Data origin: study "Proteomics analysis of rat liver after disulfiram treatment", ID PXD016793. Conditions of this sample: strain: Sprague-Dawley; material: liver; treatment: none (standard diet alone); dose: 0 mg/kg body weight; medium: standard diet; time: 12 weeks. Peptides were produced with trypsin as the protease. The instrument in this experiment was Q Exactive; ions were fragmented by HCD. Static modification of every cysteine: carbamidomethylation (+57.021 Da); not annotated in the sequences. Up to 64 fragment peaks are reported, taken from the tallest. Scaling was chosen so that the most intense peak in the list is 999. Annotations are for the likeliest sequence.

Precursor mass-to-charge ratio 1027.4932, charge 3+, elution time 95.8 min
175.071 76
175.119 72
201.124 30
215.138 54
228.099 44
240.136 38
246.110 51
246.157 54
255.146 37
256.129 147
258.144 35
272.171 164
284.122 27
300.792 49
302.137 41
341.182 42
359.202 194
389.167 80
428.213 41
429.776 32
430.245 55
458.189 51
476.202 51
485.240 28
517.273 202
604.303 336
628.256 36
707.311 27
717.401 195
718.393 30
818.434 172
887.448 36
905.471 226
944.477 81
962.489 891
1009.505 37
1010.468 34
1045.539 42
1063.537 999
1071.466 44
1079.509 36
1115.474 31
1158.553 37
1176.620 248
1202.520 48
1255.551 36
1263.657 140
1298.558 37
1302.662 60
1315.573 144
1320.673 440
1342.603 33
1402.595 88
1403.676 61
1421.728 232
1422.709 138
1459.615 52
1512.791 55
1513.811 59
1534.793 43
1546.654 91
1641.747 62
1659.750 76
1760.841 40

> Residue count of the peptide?
Residue count: 32.

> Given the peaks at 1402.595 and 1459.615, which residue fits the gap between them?
A residue mass of 57.021, that of glycine (G), matches the observed gap of 57.020.

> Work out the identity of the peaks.
175.071 is b2 | 175.119 is y1 | 201.124 is int SL | 215.138 is int LT | 228.099 is int TGS-H2O | 240.136 is int LSG-H2O | 246.110 is int TGS | 255.146 is y2-NH3 | 256.129 is b3-H2O | 258.144 is int LSG | 272.171 is y2 | 284.122 is int SVD-H2O | 302.137 is int SVD | 359.202 is y3 | 389.167 is b4 | 430.245 is y4 | 458.189 is b5-H2O | 476.202 is b5 | 517.273 is y5 | 604.303 is y6 | 717.401 is y7 | 818.434 is y8 | 887.448 is y9-H2O | 905.471 is y9 | 944.477 is y10-H2O | 962.489 is y10 | 1045.539 is y11-H2O | 1063.537 is y11 | 1079.509 is b23-H2O²⁺ | 1115.474 is b11 | 1176.620 is y12 | 1263.657 is y13 | 1298.558 is b13-NH3 | 1302.662 is y14-H2O | 1315.573 is b13 | 1320.673 is y14 | 1402.595 is b14 | 1421.728 is y15 | 1459.615 is b15 | 1534.793 is y16 | 1546.654 is b16 | 1641.747 is b17-H2O | 1659.750 is b17

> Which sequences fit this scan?
* SSVDSSTAENHSLSGSLTGSLTGSTLSSASPR, 99%

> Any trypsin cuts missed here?
No site was missed.

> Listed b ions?
b2, b4, b5, b11, b13, b14, b15, b16 and b17.